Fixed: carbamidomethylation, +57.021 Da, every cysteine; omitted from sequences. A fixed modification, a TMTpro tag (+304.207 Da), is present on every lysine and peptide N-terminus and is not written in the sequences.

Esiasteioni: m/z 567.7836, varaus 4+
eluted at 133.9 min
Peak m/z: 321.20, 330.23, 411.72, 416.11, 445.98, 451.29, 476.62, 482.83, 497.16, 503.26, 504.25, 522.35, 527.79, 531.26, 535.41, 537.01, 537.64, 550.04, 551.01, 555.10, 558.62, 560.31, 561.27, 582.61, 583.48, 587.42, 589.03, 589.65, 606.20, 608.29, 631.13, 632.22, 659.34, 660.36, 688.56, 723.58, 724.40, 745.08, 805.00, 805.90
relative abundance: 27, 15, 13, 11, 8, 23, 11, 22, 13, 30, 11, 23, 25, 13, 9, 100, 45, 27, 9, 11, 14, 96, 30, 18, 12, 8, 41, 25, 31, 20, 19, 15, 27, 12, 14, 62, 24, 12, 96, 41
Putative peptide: NAHSATTWSGQYVGGAEAR as its M+1 isotope
Reliability: 80%
Next best: N[Deamidated]AHSATTWSGQYVGGAEAR [5%]
Annotation (best match): y6 560.31; b12^2+ 805.00; b11^2+ 723.58; y5 503.26; y6 13C 561.27; y7 or b10^2+ 659.34; b9^2+ 631.13

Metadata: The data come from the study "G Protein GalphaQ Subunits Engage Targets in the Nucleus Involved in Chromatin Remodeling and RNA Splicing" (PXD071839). The sample under study is from Homo sapiens. Sample conditions: strain: HEK293A; material: cells; extract: streptavidin pulldown of biotinylated proteins; multiplexed conditions: Galphaq(Q209L)-TurboID, Galphaq(wild type)-TurboID, TurboID-CaaX control. Protease used: trypsin. Which instrument and fragmentation? Orbitrap Fusion and CID. MS2 resolution: low (0.5 m/z tolerance).